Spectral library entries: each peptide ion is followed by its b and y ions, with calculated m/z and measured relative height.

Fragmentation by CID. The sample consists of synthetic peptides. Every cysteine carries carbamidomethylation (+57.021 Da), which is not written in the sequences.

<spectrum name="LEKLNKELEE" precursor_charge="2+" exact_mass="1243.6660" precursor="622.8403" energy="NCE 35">
<data>
  <ion moz="243.134" int="14" ion="b2"/>
  <ion moz="277.103" int="6" ion="y2"/>
  <ion moz="371.229" int="8" ion="b3"/>
  <ion moz="381.187" int="1" ion="y6^2+"/>
  <ion moz="390.187" int="11" ion="y3"/>
  <ion moz="428.250" int="8" ion="b7^2+"/>
  <ion moz="437.729" int="1" ion="y7^2+"/>
  <ion moz="484.313" int="29" ion="b4"/>
  <ion moz="484.792" int="10" ion="b8^2+"/>
  <ion moz="501.777" int="88" ion="y8^2+"/>
  <ion moz="519.230" int="5" ion="y4"/>
  <ion moz="549.314" int="100" ion="b9^2+"/>
  <ion moz="566.298" int="26" ion="y9^2+"/>
  <ion moz="598.356" int="30" ion="b5"/>
  <ion moz="647.325" int="9" ion="y5"/>
  <ion moz="726.451" int="15" ion="b6"/>
  <ion moz="761.368" int="31" ion="y6"/>
  <ion moz="855.493" int="38" ion="b7"/>
  <ion moz="874.452" int="31" ion="y7"/>
  <ion moz="968.578" int="31" ion="b8"/>
  <ion moz="1002.547" int="60" ion="y8"/>
  <ion moz="1097.620" int="14" ion="b9"/>
  <ion moz="1131.589" int="1" ion="y9"/>
</data>
</spectrum>

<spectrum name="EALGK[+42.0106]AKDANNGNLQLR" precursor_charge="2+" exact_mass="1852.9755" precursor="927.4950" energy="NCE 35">
<data>
  <ion moz="288.203" int="5" ion="y2"/>
  <ion moz="314.171" int="1" ion="b3"/>
  <ion moz="371.193" int="1" ion="b4"/>
  <ion moz="416.262" int="12" ion="y3"/>
  <ion moz="428.232" int="2" ion="b8^2+"/>
  <ion moz="500.270" int="3" ion="y9^2+"/>
  <ion moz="529.346" int="10" ion="y4"/>
  <ion moz="541.298" int="7" ion="b5"/>
  <ion moz="557.784" int="5" ion="y10^2+"/>
  <ion moz="606.304" int="1" ion="b12^2+"/>
  <ion moz="612.335" int="9" ion="b6"/>
  <ion moz="621.831" int="11" ion="y11^2+"/>
  <ion moz="643.389" int="5" ion="y5"/>
  <ion moz="657.350" int="7" ion="y12^2+"/>
  <ion moz="663.326" int="4" ion="b13^2+"/>
  <ion moz="700.410" int="23" ion="y6"/>
  <ion moz="740.430" int="4" ion="b7"/>
  <ion moz="742.402" int="6" ion="y13^2+"/>
  <ion moz="770.913" int="31" ion="y14^2+"/>
  <ion moz="783.897" int="3" ion="b15^2+"/>
  <ion moz="814.453" int="22" ion="y7"/>
  <ion moz="827.455" int="47" ion="y15^2+"/>
  <ion moz="840.439" int="5" ion="b16^2+"/>
  <ion moz="855.457" int="25" ion="b8"/>
  <ion moz="862.974" int="32" ion="y16^2+"/>
  <ion moz="999.533" int="76" ion="y9"/>
  <ion moz="1040.537" int="5" ion="b10"/>
  <ion moz="1114.560" int="100" ion="y10"/>
  <ion moz="1154.580" int="7" ion="b11"/>
  <ion moz="1211.601" int="2" ion="b12"/>
  <ion moz="1242.655" int="52" ion="y11"/>
  <ion moz="1313.692" int="72" ion="y12"/>
  <ion moz="1325.644" int="4" ion="b13"/>
  <ion moz="1438.729" int="7" ion="b14"/>
  <ion moz="1483.798" int="2" ion="y13"/>
  <ion moz="1540.819" int="5" ion="y14"/>
  <ion moz="1566.787" int="1" ion="b15"/>
  <ion moz="1679.871" int="4" ion="b16"/>
</data>
</spectrum>

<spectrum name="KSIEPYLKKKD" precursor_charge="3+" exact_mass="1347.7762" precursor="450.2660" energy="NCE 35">
<data>
  <ion moz="134.045" int="1" ion="y1"/>
  <ion moz="216.134" int="1" ion="b2"/>
  <ion moz="229.634" int="1" ion="b4^2+"/>
  <ion moz="262.140" int="5" ion="y2"/>
  <ion moz="316.211" int="5" ion="y5^2+"/>
  <ion moz="390.235" int="7" ion="y3"/>
  <ion moz="397.742" int="5" ion="y6^2+"/>
  <ion moz="416.234" int="3" ion="b7^2+"/>
  <ion moz="446.269" int="3" ion="y7^2+"/>
  <ion moz="458.261" int="4" ion="b4"/>
  <ion moz="510.790" int="7" ion="y8^2+"/>
  <ion moz="518.330" int="8" ion="y4"/>
  <ion moz="544.329" int="38" ion="b9^2+"/>
  <ion moz="555.314" int="3" ion="b5"/>
  <ion moz="567.332" int="25" ion="y9^2+"/>
  <ion moz="608.377" int="15" ion="b10^2+"/>
  <ion moz="610.848" int="100" ion="y10^2+"/>
  <ion moz="631.414" int="11" ion="y5"/>
  <ion moz="718.377" int="4" ion="b6"/>
  <ion moz="891.530" int="7" ion="y7"/>
  <ion moz="959.556" int="3" ion="b8"/>
</data>
</spectrum>

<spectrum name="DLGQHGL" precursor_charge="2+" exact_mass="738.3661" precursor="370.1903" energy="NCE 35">
<data>
  <ion moz="229.118" int="42" ion="b2"/>
  <ion moz="286.140" int="2" ion="b3"/>
  <ion moz="312.677" int="3" ion="y6^2+"/>
  <ion moz="326.182" int="2" ion="y3"/>
  <ion moz="454.241" int="3" ion="y4"/>
  <ion moz="511.262" int="100" ion="y5"/>
</data>
</spectrum>

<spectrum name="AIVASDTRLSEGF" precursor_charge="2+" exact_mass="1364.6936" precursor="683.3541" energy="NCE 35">
<data>
  <ion moz="223.108" int="17" ion="y2"/>
  <ion moz="284.197" int="22" ion="b3"/>
  <ion moz="352.150" int="22" ion="y3"/>
  <ion moz="354.687" int="2" ion="y6^2+"/>
  <ion moz="355.234" int="20" ion="b4"/>
  <ion moz="405.211" int="2" ion="y7^2+"/>
  <ion moz="407.725" int="2" ion="b8^2+"/>
  <ion moz="439.182" int="30" ion="y4"/>
  <ion moz="442.266" int="17" ion="b5"/>
  <ion moz="462.725" int="4" ion="y8^2+"/>
  <ion moz="464.267" int="11" ion="b9^2+"/>
  <ion moz="506.241" int="9" ion="y9^2+"/>
  <ion moz="507.783" int="7" ion="b10^2+"/>
  <ion moz="541.759" int="13" ion="y10^2+"/>
  <ion moz="552.266" int="46" ion="y5"/>
  <ion moz="557.293" int="24" ion="b6"/>
  <ion moz="572.304" int="33" ion="b11^2+"/>
  <ion moz="591.293" int="100" ion="y11^2+"/>
  <ion moz="600.815" int="89" ion="b12^2+"/>
  <ion moz="647.836" int="20" ion="y12^2+"/>
  <ion moz="658.341" int="13" ion="b7"/>
  <ion moz="708.367" int="17" ion="y6"/>
  <ion moz="809.415" int="26" ion="y7"/>
  <ion moz="814.442" int="52" ion="b8"/>
  <ion moz="924.442" int="28" ion="y8"/>
  <ion moz="927.526" int="80" ion="b9"/>
  <ion moz="1011.474" int="65" ion="y9"/>
  <ion moz="1014.558" int="87" ion="b10"/>
  <ion moz="1082.511" int="61" ion="y10"/>
  <ion moz="1143.600" int="78" ion="b11"/>
  <ion moz="1181.580" int="24" ion="y11"/>
  <ion moz="1200.622" int="15" ion="b12"/>
</data>
</spectrum>

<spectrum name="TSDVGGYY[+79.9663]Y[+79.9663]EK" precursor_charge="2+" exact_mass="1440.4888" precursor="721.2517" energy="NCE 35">
<data>
  <ion moz="304.114" int="13" ion="b3"/>
  <ion moz="403.182" int="9" ion="b4"/>
  <ion moz="460.204" int="8" ion="b5"/>
  <ion moz="463.143" int="2" ion="y5^2+"/>
  <ion moz="517.225" int="3" ion="b6"/>
  <ion moz="519.185" int="5" ion="y3"/>
  <ion moz="520.164" int="8" ion="y7^2+"/>
  <ion moz="569.698" int="9" ion="y8^2+"/>
  <ion moz="627.212" int="17" ion="y9^2+"/>
  <ion moz="670.728" int="9" ion="y10^2+"/>
  <ion moz="680.289" int="11" ion="b7"/>
  <ion moz="762.215" int="17" ion="y4"/>
  <ion moz="923.318" int="2" ion="b8"/>
  <ion moz="925.278" int="8" ion="y5"/>
  <ion moz="982.299" int="31" ion="y6"/>
  <ion moz="1039.321" int="100" ion="y7"/>
  <ion moz="1138.389" int="14" ion="y8"/>
  <ion moz="1253.416" int="8" ion="y9"/>
  <ion moz="1295.391" int="4" ion="b10"/>
</data>
</spectrum>

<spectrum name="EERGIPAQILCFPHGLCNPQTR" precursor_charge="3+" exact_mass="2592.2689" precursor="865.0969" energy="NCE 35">
<data>
  <ion moz="276.167" int="3" ion="y2"/>
  <ion moz="308.164" int="3" ion="y5^2+"/>
  <ion moz="341.680" int="3" ion="b6^2+"/>
  <ion moz="388.179" int="1" ion="y6^2+"/>
  <ion moz="404.225" int="3" ion="y3"/>
  <ion moz="415.194" int="3" ion="b3"/>
  <ion moz="441.227" int="9" ion="b8^2+"/>
  <ion moz="472.215" int="5" ion="b4"/>
  <ion moz="473.232" int="7" ion="y8^2+"/>
  <ion moz="497.769" int="12" ion="b9^2+"/>
  <ion moz="501.278" int="21" ion="y4"/>
  <ion moz="541.762" int="18" ion="y9^2+"/>
  <ion moz="554.311" int="8" ion="b10^2+"/>
  <ion moz="585.299" int="26" ion="b5"/>
  <ion moz="590.288" int="33" ion="y10^2+"/>
  <ion moz="615.321" int="14" ion="y5"/>
  <ion moz="634.327" int="8" ion="b11^2+"/>
  <ion moz="663.822" int="13" ion="y11^2+"/>
  <ion moz="682.352" int="4" ion="b6"/>
  <ion moz="707.861" int="11" ion="b12^2+"/>
  <ion moz="743.838" int="12" ion="y12^2+"/>
  <ion moz="753.389" int="14" ion="b7"/>
  <ion moz="756.387" int="11" ion="b13^2+"/>
  <ion moz="775.352" int="32" ion="y6"/>
  <ion moz="800.380" int="37" ion="y13^2+"/>
  <ion moz="824.917" int="29" ion="b14^2+"/>
  <ion moz="853.428" int="49" ion="b15^2+"/>
  <ion moz="856.922" int="32" ion="y14^2+"/>
  <ion moz="881.448" int="25" ion="b8"/>
  <ion moz="888.436" int="18" ion="y7"/>
  <ion moz="909.970" int="13" ion="b16^2+"/>
  <ion moz="920.951" int="4" ion="y15^2+"/>
  <ion moz="945.457" int="79" ion="y8"/>
  <ion moz="956.469" int="5" ion="y16^2+"/>
  <ion moz="989.985" int="20" ion="b17^2+"/>
  <ion moz="994.532" int="22" ion="b9"/>
  <ion moz="1004.996" int="36" ion="y17^2+"/>
  <ion moz="1047.006" int="46" ion="b18^2+"/>
  <ion moz="1061.538" int="7" ion="y18^2+"/>
  <ion moz="1082.516" int="29" ion="y9"/>
  <ion moz="1090.049" int="9" ion="y19^2+"/>
  <ion moz="1095.533" int="3" ion="b19^2+"/>
  <ion moz="1107.616" int="16" ion="b10"/>
  <ion moz="1159.562" int="11" ion="b20^2+"/>
  <ion moz="1168.099" int="7" ion="y20^2+"/>
  <ion moz="1179.569" int="100" ion="y10"/>
  <ion moz="1210.086" int="8" ion="b21^2+"/>
  <ion moz="1232.620" int="3" ion="y21^2+"/>
  <ion moz="1267.646" int="17" ion="b11"/>
  <ion moz="1326.637" int="18" ion="y11"/>
  <ion moz="1414.715" int="37" ion="b12"/>
  <ion moz="1486.668" int="18" ion="y12"/>
  <ion moz="1599.752" int="5" ion="y13"/>
</data>
</spectrum>

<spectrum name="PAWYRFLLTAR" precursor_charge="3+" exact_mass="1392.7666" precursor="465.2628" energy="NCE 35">
<data>
  <ion moz="169.097" int="4" ion="b2"/>
  <ion moz="337.674" int="1" ion="b5^2+"/>
  <ion moz="347.204" int="4" ion="y3"/>
  <ion moz="355.176" int="1" ion="b3"/>
  <ion moz="438.774" int="1" ion="y7^2+"/>
  <ion moz="460.288" int="3" ion="y4"/>
  <ion moz="520.306" int="16" ion="y8^2+"/>
  <ion moz="613.346" int="100" ion="y9^2+"/>
  <ion moz="648.864" int="30" ion="y10^2+"/>
</data>
</spectrum>

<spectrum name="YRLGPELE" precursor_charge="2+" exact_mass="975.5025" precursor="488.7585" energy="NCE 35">
<data>
  <ion moz="148.060" int="19" ion="y1"/>
  <ion moz="261.145" int="39" ion="y2"/>
  <ion moz="320.172" int="39" ion="b2"/>
  <ion moz="358.690" int="6" ion="b6^2+"/>
  <ion moz="390.187" int="1" ion="y3"/>
  <ion moz="415.232" int="98" ion="b7^2+"/>
  <ion moz="433.256" int="12" ion="b3"/>
  <ion moz="544.261" int="6" ion="y5"/>
  <ion moz="587.330" int="2" ion="b5"/>
  <ion moz="657.345" int="46" ion="y6"/>
  <ion moz="716.373" int="64" ion="b6"/>
  <ion moz="829.457" int="100" ion="b7"/>
</data>
</spectrum>

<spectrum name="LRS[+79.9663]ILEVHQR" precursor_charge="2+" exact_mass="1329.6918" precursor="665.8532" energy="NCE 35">
<data>
  <ion moz="270.192" int="16" ion="b2"/>
  <ion moz="303.178" int="15" ion="y2"/>
  <ion moz="332.183" int="1" ion="b5^2+"/>
  <ion moz="391.219" int="33" ion="y6^2+"/>
  <ion moz="396.704" int="2" ion="b6^2+"/>
  <ion moz="437.191" int="10" ion="b3"/>
  <ion moz="440.236" int="40" ion="y3"/>
  <ion moz="446.239" int="2" ion="b7^2+"/>
  <ion moz="447.761" int="4" ion="y7^2+"/>
  <ion moz="514.768" int="3" ion="b8^2+"/>
  <ion moz="531.261" int="3" ion="y8^2+"/>
  <ion moz="539.305" int="59" ion="y4"/>
  <ion moz="550.275" int="5" ion="b4"/>
  <ion moz="578.797" int="3" ion="b9^2+"/>
  <ion moz="609.311" int="100" ion="y9^2+"/>
  <ion moz="781.432" int="24" ion="y6"/>
  <ion moz="792.402" int="30" ion="b6"/>
  <ion moz="891.470" int="23" ion="b7"/>
  <ion moz="894.516" int="25" ion="y7"/>
  <ion moz="1028.529" int="9" ion="b8"/>
  <ion moz="1061.514" int="15" ion="y8"/>
  <ion moz="1156.587" int="8" ion="b9"/>
</data>
</spectrum>

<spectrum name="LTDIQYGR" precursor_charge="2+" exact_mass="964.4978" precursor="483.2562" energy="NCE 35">
<data>
  <ion moz="215.139" int="23" ion="b2"/>
  <ion moz="232.140" int="7" ion="y2"/>
  <ion moz="330.166" int="15" ion="b3"/>
  <ion moz="376.190" int="2" ion="y6^2+"/>
  <ion moz="395.204" int="32" ion="y3"/>
  <ion moz="426.714" int="5" ion="y7^2+"/>
  <ion moz="443.250" int="18" ion="b4"/>
  <ion moz="523.262" int="52" ion="y4"/>
  <ion moz="571.309" int="12" ion="b5"/>
  <ion moz="636.346" int="19" ion="y5"/>
  <ion moz="734.372" int="6" ion="b6"/>
  <ion moz="751.373" int="100" ion="y6"/>
  <ion moz="791.393" int="1" ion="b7"/>
  <ion moz="852.421" int="13" ion="y7"/>
</data>
</spectrum>